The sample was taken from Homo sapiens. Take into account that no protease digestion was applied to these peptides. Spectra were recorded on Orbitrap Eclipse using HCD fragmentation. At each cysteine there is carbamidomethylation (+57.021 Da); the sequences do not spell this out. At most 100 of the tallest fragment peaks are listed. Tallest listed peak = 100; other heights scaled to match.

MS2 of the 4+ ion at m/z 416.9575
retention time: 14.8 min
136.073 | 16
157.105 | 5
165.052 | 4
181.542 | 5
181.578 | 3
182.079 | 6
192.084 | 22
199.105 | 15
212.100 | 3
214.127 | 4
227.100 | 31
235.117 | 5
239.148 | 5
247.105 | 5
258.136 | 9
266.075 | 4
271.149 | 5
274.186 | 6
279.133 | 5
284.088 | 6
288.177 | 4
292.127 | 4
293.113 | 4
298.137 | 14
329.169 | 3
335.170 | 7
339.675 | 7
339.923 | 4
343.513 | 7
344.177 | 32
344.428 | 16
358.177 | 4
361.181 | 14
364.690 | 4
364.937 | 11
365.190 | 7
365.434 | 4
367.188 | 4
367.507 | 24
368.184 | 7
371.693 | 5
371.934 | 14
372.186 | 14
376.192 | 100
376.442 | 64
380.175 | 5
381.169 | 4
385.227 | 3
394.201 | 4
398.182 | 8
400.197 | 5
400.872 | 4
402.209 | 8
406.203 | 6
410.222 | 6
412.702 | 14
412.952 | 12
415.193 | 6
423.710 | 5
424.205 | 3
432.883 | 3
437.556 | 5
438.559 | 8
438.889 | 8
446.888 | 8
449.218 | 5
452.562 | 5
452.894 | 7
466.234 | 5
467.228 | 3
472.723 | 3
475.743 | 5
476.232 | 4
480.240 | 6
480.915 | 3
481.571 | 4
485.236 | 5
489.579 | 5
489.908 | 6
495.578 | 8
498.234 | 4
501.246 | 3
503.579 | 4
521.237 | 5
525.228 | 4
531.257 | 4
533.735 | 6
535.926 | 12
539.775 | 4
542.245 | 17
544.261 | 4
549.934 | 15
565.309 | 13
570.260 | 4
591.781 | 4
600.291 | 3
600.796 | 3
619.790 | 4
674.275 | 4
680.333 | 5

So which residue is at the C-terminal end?
Y, tyrosine.

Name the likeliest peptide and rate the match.
RNRCQNRDVRQY
Confidence: 0.99
Lower-ranked matches: none in contention

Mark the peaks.
immonium Y at 136.073, y1 at 182.079, b3++ at 214.127, b2 at 271.149, y2-H2O at 292.127, y2-NH3 at 293.113, b7+++ at 329.169, b5++ at 358.177, b8+++ at 367.507, b3-NH3 at 410.222, prec-NH3++++ at 412.702, prec-NH3++++ isotope at 412.952, b6++ at 415.193, y3-NH3 at 449.218, b10+++ at 452.562, b10+++ isotope at 452.894, y3 at 466.234, y7-NH3++ at 467.228, y7++ at 475.743, y11+++ at 503.579, y8-NH3++ at 531.257, y8++ at 539.775, b8-NH3++ at 542.245, y4 at 565.309, b4-NH3 at 570.260, b9-NH3++ at 591.781, b9++ at 600.291, b9++ isotope at 600.796, y9++ at 619.790, y5 at 680.333

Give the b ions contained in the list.
b2, b3, b5, b6, b7, b8, b9 and b10.

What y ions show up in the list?
y1, y3, y4, y5, y7, y8, y9 and y11.

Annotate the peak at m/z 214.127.
Assignment for m/z 214.127: b3++, i.e. the first 3 residues (RNR), charge 2+.

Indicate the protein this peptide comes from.
Lysozyme C (LYZ, P61626), residues 131 to 142.